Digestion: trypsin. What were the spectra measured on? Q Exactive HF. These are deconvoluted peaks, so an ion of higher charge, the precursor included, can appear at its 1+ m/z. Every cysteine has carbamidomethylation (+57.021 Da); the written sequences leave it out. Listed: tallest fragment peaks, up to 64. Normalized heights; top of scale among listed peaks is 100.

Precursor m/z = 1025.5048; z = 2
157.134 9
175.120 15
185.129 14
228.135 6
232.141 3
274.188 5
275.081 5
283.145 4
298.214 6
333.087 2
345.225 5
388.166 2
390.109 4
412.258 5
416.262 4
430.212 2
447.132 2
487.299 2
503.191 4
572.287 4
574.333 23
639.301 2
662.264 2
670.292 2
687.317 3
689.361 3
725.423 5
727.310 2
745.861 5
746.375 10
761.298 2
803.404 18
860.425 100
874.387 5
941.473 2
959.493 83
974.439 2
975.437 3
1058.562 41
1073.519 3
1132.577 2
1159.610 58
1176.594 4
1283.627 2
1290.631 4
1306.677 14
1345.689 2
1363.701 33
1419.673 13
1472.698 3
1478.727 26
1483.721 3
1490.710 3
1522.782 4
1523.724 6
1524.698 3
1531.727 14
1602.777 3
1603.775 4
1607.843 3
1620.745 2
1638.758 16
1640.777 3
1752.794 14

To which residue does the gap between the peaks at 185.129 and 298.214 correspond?
The gap is 113.085, which matches leucine or isoleucine (L/I), residue mass 113.084.

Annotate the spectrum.
| m/z | ion |
|---|---|
| 175.120 | y1 +R |
| 274.188 | y2 +V |
| 345.225 | y3 +A |
| 416.262 | y4 +A |
| 487.299 | y5 +A |
| 574.333 | y6 +S |
| 689.361 | y7 +D |
| 746.375 | y8 +G |
| 803.404 | y9 +G |
| 860.425 | y10 +G |
| 959.493 | y11 +V |
| 1058.562 | y12 +V |
| 1159.610 | y13 +T |
| 1306.677 | y14 +F |
| 1363.701 | y15 +G |
| 1478.727 | y16 +D |
| 1638.758 | y17 +C |
| 1752.794 | y18 +N |
| 185.129 | b2 +AL |
| 298.214 | b3 +L |
| 412.258 | b4 +N |
| 572.287 | b5 +C |
| 687.317 | b6 +D |
| 1345.689 | y15-H2O |
| 1620.745 | y17-H2O |
| 670.292 | b6-NH3 |
| 727.310 | b7-NH3 |
| 874.387 | b8-NH3 |
| 974.439 | b9-H2O |
| 1073.519 | b10-H2O |
| 157.134 | a2 |
| 228.135 | int. LN |
| 275.081 | int. NC |
| 333.087 | int. CDG |
| 388.166 | int. LNC |
| 390.109 | int. NCD |
| 447.132 | int. NCDG |
| 503.191 | int. LNCD |

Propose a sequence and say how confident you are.
ALLNCDGFTVVGGGDSAAAVR
Conf.: very high
Alternative assignments: n/a

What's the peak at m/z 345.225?
Ion y3 is the peak at m/z 345.225: the last 3 residues (AVR), charge 1+.

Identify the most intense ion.
Ion: y10. m/z: 860.425. Corresponds to the last 10 residues (GGGDSAAAVR), charge 1+.

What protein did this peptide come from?
Phosphoglycerate kinase (pgk, A0ABY3ZB14), residues 347 to 367.

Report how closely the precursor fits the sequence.
Against the calculated m/z of 1025.5047, the error is +0.1 ppm.